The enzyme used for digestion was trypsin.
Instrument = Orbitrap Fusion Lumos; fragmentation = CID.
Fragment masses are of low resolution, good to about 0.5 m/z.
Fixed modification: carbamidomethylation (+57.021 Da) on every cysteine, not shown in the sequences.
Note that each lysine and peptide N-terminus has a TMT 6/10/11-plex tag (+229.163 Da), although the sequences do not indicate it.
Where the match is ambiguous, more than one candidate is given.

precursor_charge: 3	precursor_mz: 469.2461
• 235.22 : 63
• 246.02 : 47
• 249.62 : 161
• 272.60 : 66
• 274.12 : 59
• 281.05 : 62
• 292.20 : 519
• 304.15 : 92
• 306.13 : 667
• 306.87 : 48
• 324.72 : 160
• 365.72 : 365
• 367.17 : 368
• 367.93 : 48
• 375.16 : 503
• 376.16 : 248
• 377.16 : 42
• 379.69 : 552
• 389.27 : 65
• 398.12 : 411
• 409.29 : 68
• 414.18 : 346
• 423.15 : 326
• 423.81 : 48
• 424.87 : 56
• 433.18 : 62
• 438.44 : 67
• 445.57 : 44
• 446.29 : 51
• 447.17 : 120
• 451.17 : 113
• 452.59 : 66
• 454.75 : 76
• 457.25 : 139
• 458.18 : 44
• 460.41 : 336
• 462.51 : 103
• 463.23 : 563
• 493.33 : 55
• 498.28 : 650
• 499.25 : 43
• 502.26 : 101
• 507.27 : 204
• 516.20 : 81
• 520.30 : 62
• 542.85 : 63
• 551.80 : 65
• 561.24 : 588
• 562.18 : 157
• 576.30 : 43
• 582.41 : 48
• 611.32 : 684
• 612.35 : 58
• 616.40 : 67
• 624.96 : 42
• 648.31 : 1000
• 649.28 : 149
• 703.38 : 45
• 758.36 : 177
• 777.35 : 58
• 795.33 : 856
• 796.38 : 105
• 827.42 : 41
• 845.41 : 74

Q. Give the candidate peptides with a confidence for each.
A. HMLFSWAER
Conf.: 99%

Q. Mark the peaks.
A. 249.62 is b2++, 304.15 is y2, 306.13 is b3++, 324.72 is y5++, 367.17 is b1, 375.16 is y3, 379.69 is b4++, 398.12 is y6++, 414.18 is b5-H2O++, 423.15 is b5++, 454.75 is y7++, 463.23 is parent-H2O+++, 498.28 is b2, 499.25 is b2 iso1, 507.27 is b6-H2O++, 516.20 is b6++, 520.30 is y8++, 551.80 is b7++, 561.24 is y4, 562.18 is y4 iso1, 611.32 is b3, 612.35 is b3 iso1, 616.40 is b8++, 648.31 is y5, 649.28 is y5 iso1, 758.36 is b4, 777.35 is y6-H2O, 795.33 is y6, 796.38 is y6 iso1, 827.42 is b5-H2O, 845.41 is b5

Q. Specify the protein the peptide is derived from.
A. p53-induced death domain-containing protein 1 (PIDD1, Q9HB75), residues 834 to 842.